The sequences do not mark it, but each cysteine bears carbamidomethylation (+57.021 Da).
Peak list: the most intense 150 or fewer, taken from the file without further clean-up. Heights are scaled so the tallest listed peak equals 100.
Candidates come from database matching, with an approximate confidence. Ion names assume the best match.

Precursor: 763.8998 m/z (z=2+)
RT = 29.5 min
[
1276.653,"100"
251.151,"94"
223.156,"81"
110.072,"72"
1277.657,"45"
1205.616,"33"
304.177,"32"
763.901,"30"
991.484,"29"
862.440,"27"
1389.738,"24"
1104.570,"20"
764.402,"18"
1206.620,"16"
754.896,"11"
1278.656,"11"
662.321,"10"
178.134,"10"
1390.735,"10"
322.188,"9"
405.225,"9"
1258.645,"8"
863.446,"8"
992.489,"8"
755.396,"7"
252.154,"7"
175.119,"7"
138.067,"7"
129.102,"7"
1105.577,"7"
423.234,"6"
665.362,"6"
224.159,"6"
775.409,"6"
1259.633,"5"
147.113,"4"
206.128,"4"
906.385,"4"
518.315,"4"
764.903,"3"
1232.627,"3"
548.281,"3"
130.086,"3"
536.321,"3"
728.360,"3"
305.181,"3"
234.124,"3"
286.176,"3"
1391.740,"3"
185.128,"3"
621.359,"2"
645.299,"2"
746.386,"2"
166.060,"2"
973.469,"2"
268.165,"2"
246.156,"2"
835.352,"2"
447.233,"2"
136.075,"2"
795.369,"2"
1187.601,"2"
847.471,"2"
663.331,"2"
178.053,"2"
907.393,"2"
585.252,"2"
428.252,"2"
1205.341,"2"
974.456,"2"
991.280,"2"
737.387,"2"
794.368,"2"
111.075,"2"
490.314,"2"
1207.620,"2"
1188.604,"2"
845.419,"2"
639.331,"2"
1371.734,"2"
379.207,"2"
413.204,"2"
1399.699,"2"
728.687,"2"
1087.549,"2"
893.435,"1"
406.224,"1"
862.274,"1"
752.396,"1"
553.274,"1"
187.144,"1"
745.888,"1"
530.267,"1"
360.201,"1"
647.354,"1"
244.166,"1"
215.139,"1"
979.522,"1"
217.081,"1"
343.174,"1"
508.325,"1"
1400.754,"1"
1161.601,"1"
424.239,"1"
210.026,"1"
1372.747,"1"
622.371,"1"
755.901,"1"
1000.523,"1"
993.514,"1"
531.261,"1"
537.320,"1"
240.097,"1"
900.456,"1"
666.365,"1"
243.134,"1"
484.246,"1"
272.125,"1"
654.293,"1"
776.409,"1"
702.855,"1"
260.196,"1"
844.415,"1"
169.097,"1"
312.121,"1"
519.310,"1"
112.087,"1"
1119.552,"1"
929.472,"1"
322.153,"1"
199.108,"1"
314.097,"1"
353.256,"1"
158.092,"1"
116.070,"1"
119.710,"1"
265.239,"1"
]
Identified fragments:
- 175.12: y1
- 246.16: y2
- 360.20: y3
- 447.23: y4
- 548.28: y5
- 662.32: y6
- 775.41: y7
- 862.44: y8
- 991.48: y9
- 1104.57: y10
- 1205.62: y11
- 1276.65: y12
- 1389.74: y13
- 251.15: b2
- 322.19: b3
- 423.23: b4
- 536.32: b5
- 665.36: b6
- 752.40: b7
- 979.52: b9
- 158.09: y1-NH3
- 343.17: y3-NH3
- 530.27: y5-H2O
- 645.30: y6-NH3
- 845.42: y8-NH3
- 973.47: y9-H2O
- 974.46: y9-NH3
- 1087.55: y10-NH3
- 1187.60: y11-H2O
- 1258.65: y12-H2O
- 1259.63: y12-NH3
- 1371.73: y13-H2O
- 304.18: b3-H2O
- 405.23: b4-H2O
- 518.32: b5-H2O
- 647.35: b6-H2O
- 847.47: b8-H2O
- 223.16: a2
- 508.33: a5
- 754.90: precursor-H2O++
- 763.90: precursor++
- 185.13: LA internal
- 187.14: TL-CO internal
- 215.14: TL internal
- 217.08: ES internal
- 243.13: LE internal
- 268.17: LAT-H2O internal
- 286.18: LAT internal
- 110.07: imm(H)
- 112.09: imm(R-NH3)
- 111.08: imm(H) isotope
- 224.16: a2 isotope
- 252.15: b2 isotope
- 305.18: b3-H2O isotope
- 406.22: b4-H2O isotope
- 424.24: b4 isotope
- 537.32: b5 isotope
- 666.37: b6 isotope
- 755.40: precursor-H2O++ isotope
- 755.90: precursor-H2O++ 2nd isotope
- 764.40: precursor++ isotope
- 764.90: precursor++ 2nd isotope
- 776.41: y7 isotope
- 863.45: y8 isotope
- 992.49: y9 isotope
- 1105.58: y10 isotope
- 1188.60: y11-H2O isotope
- 1206.62: y11 isotope
- 1207.62: y11 2nd isotope
- 1277.66: y12 isotope
- 1278.66: y12 2nd isotope
- 1372.75: y13-H2O isotope
- 1390.74: y13 isotope
- 1391.74: y13 2nd isotope
Best match: HLATLESINTSNAR
Conf.: 99%
Formula: C63H107N21O23
Monoisotopic mass: 1525.7849 Da
Precursor error: +0.1 ppm
Stretches of unproven order: none

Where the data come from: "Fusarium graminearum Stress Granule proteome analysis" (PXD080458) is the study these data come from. Species sampled: Fusarium graminearum. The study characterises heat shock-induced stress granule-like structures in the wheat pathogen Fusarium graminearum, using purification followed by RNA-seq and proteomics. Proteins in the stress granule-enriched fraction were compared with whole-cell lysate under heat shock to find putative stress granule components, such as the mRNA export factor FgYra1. Stress granule-enriched fraction separated by SDS-PAGE; bands excised and trypsin digested; EASY-nLC-1000 with PepMap C18, 90 min gradient; Q Exactive, positive mode, data-dependent top-10 HCD. Recorded for this sample: extract: stress granule-enriched fraction. Peptides were produced with trypsin as the protease. The experiment used Q Exactive as its mass spectrometer.